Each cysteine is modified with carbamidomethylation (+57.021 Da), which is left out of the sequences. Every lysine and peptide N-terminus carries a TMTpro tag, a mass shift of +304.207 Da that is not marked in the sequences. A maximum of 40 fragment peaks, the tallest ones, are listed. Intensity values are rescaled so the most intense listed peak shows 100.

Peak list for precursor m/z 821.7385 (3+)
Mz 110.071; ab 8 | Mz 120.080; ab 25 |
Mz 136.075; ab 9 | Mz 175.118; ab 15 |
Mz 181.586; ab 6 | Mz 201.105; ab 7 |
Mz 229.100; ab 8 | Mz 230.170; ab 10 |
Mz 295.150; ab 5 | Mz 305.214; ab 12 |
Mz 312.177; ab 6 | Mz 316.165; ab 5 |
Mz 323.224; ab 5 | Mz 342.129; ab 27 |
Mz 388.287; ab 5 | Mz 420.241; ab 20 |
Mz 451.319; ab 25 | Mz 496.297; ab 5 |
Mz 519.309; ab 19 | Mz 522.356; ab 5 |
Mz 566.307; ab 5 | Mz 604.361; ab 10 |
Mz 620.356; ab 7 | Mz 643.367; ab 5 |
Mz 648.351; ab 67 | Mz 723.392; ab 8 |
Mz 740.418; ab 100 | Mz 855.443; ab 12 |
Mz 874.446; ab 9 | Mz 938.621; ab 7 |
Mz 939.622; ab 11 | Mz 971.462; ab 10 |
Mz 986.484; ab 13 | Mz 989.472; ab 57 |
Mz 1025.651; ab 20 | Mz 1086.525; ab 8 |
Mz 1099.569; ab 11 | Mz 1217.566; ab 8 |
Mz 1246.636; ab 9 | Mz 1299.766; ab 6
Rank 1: DVEPEDPMFLMDPFAIHR
Estimated confidence: almost certain
Matched intensity: 80%
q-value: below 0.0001
Protein match: Myeloid leukemia factor 2 (Mlf2, Q99KX1)
Protein positions: 7-24
Order not shown by the fragments: P4-E5, A15-I16
Peak identities:
110.071 imm(H)
120.080 imm(F)
175.118 y(1)
201.105 PM-CO internal
229.100 PM internal
295.150 y(2)-NH3
305.214 intact tag
312.177 y(2)
316.165 PFA internal
342.129 PED internal
420.241 b(1)
496.297 y(4)
519.309 b(2)
566.307 PFAIH internal
620.356 a(3)
643.367 y(5)
648.351 b(3)
723.392 y(6)-NH3
740.418 y(6)
855.443 y(7)
874.446 b(5)
971.462 b(6)-H2O
986.484 y(8)
989.472 b(6)
1086.525 b(7)
1099.569 y(9)
1217.566 b(8)
1246.636 y(10)

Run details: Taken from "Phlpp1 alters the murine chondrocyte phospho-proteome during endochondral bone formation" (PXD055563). Material from Mus musculus was analysed. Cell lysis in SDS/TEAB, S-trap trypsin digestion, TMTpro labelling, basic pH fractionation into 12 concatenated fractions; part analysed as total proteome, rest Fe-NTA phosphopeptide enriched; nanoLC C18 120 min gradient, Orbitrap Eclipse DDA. Experimental condition: material: chondrocytes; extract: total protein (unenriched); fraction: 09. Proteins were subjected to digestion with trypsin.